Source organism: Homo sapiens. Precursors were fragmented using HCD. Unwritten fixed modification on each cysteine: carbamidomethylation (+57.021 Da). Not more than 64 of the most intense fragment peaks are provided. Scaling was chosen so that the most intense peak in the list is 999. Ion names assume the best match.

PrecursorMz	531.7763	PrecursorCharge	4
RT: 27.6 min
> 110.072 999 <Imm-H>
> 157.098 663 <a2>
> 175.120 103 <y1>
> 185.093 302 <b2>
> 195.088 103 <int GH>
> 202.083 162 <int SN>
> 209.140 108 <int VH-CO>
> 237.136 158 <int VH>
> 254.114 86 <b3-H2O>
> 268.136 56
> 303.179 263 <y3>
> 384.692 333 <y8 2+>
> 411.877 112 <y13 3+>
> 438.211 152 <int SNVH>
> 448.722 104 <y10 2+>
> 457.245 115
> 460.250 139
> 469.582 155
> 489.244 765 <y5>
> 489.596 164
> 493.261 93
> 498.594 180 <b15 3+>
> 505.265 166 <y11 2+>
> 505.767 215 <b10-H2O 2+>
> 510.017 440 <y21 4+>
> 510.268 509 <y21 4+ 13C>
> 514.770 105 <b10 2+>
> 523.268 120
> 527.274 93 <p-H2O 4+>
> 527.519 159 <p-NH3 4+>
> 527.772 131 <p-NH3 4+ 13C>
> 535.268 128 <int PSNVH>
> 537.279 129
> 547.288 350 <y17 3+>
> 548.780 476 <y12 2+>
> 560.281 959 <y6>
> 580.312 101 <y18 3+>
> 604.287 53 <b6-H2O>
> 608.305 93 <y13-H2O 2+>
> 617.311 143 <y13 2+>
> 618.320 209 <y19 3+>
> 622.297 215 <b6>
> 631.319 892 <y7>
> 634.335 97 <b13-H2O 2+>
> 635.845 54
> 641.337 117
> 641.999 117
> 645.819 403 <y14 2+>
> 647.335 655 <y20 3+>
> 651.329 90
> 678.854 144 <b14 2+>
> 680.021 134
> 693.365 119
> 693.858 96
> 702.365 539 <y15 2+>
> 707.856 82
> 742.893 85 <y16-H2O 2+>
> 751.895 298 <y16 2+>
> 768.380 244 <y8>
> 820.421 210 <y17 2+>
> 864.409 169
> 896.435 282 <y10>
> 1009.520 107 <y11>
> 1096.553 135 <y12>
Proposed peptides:
1) SPSNVHVIGHSLGAHAAGEAGR, probability 99%
Molecular formula: C89H142N32O29
Theoretical neutral mass: 2123.0620 Da
Precursor mass error: +6.6 ppm
Backbone bonds with an ion: 18 of 21
Protein: Pancreatic triacylglycerol lipase (PNLIP, P16233)
Location: 159-180
Taxon: Homo sapiens
Neutral mass: 2123.076 Da
Residues the ladder does not order: G13-A14, G18-E19, A20-G21